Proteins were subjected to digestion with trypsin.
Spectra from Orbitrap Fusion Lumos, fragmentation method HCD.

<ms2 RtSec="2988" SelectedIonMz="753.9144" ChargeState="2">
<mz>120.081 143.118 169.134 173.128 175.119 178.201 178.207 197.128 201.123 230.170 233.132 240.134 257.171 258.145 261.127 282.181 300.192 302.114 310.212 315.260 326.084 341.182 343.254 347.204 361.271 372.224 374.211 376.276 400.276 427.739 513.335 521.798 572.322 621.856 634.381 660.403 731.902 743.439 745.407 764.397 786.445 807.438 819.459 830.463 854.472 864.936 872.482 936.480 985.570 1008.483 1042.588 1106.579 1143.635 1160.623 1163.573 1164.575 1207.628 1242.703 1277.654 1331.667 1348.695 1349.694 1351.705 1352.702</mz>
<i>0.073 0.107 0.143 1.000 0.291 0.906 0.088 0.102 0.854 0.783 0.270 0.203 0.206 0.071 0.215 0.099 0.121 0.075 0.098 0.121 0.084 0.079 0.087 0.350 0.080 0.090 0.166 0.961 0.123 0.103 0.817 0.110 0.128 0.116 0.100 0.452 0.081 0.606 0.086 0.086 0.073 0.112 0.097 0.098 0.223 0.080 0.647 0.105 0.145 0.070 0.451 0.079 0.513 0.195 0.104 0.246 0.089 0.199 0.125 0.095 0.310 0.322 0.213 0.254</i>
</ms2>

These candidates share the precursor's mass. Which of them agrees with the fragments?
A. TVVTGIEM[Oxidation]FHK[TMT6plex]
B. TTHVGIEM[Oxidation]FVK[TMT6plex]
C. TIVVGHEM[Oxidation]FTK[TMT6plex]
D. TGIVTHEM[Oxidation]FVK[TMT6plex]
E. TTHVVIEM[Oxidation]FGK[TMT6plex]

Best fit: A
Matched b and y fragment ions: 9 for A, 1 for B, 1 for C, 1 for D and 1 for E.

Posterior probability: 0.99
What each peak is: a2 173.128; y1 376.276; b2 201.123; y2 513.335; cleaved tag 230.170; y5-CH4SO 872.482; y4-CH4SO 743.439; y8-CH4SO 1143.635; y3 660.403; y7-CH4SO 1042.588; VTG-H2O internal 240.134; y9-CH4SO 1242.703; y6-CH4SO 985.570; b3 300.192; y4 807.438; y5 936.480; b3-H2O 282.181; y8 1207.628; precursor-NH3++ 745.407; y7 1106.579; Imm-F 120.081; VTG internal 258.145